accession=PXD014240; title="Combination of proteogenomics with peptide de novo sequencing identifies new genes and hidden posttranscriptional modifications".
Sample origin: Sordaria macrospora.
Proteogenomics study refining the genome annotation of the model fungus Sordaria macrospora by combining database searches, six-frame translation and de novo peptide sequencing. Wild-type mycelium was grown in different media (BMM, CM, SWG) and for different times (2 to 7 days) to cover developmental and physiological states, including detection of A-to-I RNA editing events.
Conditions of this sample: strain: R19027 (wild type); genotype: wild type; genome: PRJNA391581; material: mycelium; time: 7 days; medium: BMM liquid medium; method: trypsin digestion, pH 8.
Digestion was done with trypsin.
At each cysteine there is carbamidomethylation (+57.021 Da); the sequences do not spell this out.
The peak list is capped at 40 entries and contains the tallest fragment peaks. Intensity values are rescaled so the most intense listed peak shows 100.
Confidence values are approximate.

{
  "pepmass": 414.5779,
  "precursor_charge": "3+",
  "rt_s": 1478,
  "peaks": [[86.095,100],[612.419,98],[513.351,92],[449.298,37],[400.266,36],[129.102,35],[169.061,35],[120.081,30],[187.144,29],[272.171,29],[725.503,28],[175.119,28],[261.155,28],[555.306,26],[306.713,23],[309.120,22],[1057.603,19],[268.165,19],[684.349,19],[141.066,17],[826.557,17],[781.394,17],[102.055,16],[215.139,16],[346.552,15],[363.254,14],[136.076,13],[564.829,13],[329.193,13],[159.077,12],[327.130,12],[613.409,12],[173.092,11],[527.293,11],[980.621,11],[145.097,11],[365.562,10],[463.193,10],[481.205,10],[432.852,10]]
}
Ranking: {"EGGTATIVLKPR": 0.99}
Modifications: none
Chemical formula: C54H96N16O17
Precursor error: -1.7 ppm
Share of listed intensity explained: 65%
Bonds covered: 8 of 11
Protein's organism: Sordaria macrospora
Observed mass: 1240.712 Da
Fragment assignments: 86.095 -> imm(L/I), 102.055 -> a1, 145.097 -> TA-CO internal, 159.077 -> a2, 169.061 -> b2-H2O, 173.092 -> TA internal, 175.119 -> y1, 187.144 -> TI-CO internal, 215.139 -> TI internal, 272.171 -> y2, 306.713 -> y5^2, 327.130 -> b4-H2O, 363.254 -> y6^2, 400.266 -> y3, 449.298 -> y8^2, 513.351 -> y4, 612.419 -> y5, 725.503 -> y6, 826.557 -> y7, 980.621 -> y9-H2O